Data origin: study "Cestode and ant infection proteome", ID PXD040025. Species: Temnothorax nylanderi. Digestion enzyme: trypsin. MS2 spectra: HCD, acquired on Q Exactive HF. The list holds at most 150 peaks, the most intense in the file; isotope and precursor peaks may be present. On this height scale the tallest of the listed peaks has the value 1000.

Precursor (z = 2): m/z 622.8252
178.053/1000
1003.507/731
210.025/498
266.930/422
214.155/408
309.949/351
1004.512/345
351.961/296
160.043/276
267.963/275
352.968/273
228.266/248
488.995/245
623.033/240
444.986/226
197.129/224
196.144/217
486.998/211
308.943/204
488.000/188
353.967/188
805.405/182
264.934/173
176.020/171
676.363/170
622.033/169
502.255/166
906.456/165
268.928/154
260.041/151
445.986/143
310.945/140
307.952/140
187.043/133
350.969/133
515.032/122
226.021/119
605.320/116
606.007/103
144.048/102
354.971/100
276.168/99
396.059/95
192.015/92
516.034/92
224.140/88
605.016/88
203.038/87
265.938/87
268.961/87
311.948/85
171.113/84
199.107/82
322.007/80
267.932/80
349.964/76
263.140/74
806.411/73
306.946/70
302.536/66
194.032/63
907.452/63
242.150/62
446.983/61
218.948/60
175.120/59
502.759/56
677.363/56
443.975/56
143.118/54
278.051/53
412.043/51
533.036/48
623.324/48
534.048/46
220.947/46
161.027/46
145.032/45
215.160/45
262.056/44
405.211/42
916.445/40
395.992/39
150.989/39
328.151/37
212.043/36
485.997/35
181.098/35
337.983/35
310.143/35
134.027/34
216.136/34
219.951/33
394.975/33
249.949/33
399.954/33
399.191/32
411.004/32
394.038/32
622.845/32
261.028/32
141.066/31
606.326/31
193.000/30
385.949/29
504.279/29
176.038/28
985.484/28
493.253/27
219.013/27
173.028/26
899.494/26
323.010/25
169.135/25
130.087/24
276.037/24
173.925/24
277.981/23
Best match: QLPTEATVETR
Confidence: 90%
Modified residues: none; Molecular formula: C52H89N15O20; Bond coverage: 9 of 10; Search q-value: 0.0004; Observed mass: 1243.636 Da
Assignments: y9 at 1003.507 | a2 at 214.155 | y9 13C at 1004.512 | y7 at 805.405 | y6 at 676.363 | y9²⁺ at 502.255 | y8 at 906.456 | y5 at 605.320 | y2 at 276.168 | b2-H2O at 224.140 | y7 13C at 806.411 | y8 13C at 907.452 | b2 at 242.150 | y1 at 175.120 | y9²⁺ 13C at 502.759 | y6 13C at 677.363 | a2 13C at 215.160 | y3 at 405.211 | internal-PTE at 328.151 | internal-PTE-H2O at 310.143 | internal-PTEA at 399.191 | y5 13C at 606.326 | y4 at 504.279 | y9-H2O at 985.484 | y9-H2O²⁺ at 493.253